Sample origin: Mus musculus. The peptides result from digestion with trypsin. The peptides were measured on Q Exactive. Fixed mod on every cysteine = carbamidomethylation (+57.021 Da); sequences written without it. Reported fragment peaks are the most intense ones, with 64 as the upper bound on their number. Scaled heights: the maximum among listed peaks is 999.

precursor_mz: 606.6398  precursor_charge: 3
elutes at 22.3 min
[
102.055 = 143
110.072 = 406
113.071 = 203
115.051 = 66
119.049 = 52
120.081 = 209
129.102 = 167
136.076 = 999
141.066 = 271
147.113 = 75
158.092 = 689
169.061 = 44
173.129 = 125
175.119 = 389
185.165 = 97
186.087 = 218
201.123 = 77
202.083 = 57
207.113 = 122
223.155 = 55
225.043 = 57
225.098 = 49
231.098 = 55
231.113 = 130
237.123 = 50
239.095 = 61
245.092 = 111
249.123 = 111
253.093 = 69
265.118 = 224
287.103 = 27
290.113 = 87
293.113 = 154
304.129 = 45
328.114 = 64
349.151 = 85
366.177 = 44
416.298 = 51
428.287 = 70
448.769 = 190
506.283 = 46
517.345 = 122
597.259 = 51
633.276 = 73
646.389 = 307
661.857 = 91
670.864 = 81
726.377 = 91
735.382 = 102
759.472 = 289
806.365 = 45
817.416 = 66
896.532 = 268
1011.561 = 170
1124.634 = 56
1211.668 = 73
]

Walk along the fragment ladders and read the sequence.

The neutral mass calculated from the precursor m/z 606.6398 and charge 3+ is 1816.898 Da.

From the C-terminus, the y series, with water plus one proton (19.018) as its origin:
y1 175.119: +156.101 = R
y3 416.298: +241.179 = possibly K + L/I (order not shown)
y4 517.345: +101.047 = T
y5 646.389: +129.044 = E
y6 759.472: +113.083 = L/I
y7 896.532: +137.060 = H
y8 1011.561: +115.029 = D
y9 1124.634: +113.073 = L/I
y10 1211.668: +87.034 = S
The last y ion falls 606.24 short of MH+, which corresponds to a stretch that the mass alone does not identify

b series, read from the N-terminus, beginning at a proton (1.007):
b2 186.087: +185.080 = possibly A + N, or G + Q (order not shown)
b3 349.151: +163.064 = Y

b 349.151 plus y 1211.668 differs from the neutral mass plus two protons by 258.09 = a mass that would fit E + E

These singly charged ions give only part of the sequence: <gap 185.080>Y<gap 258.09>SLDHLET<gap 241.179>R. L stands for leucine or isoleucine, which have the same mass.

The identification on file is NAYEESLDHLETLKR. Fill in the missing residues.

The gap of 185.080 is NA, calculated 185.080.
The gap of 258.09 is EE, calculated 258.085.
The gap of 241.179 is LK, calculated 241.179.
The peptide's calculated mass is 1816.896 Da.

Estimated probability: 0.99
Marked peaks: 102.055 -> immonium E, 110.072 -> immonium H, 136.076 -> immonium Y, 158.092 -> a2, 169.061 -> b2-17, 173.129 -> internal SL-28, 175.119 -> y1, 186.087 -> b2, 201.123 -> internal SL, 225.098 -> internal DH-28, 231.098 -> internal ET, 253.093 -> internal DH, 265.118 -> internal YE-28, 293.113 -> internal YE, 349.151 -> b3, 366.177 -> internal LDH, 416.298 -> y3, 448.769 -> y7^2, 506.283 -> y8^2, 517.345 -> y4, 646.389 -> y5, 661.857 -> y11-18^2, 670.864 -> y11^2, 726.377 -> y12-18^2, 735.382 -> y12^2, 759.472 -> y6, 896.532 -> y7, 1011.561 -> y8, 1124.634 -> y9, 1211.668 -> y10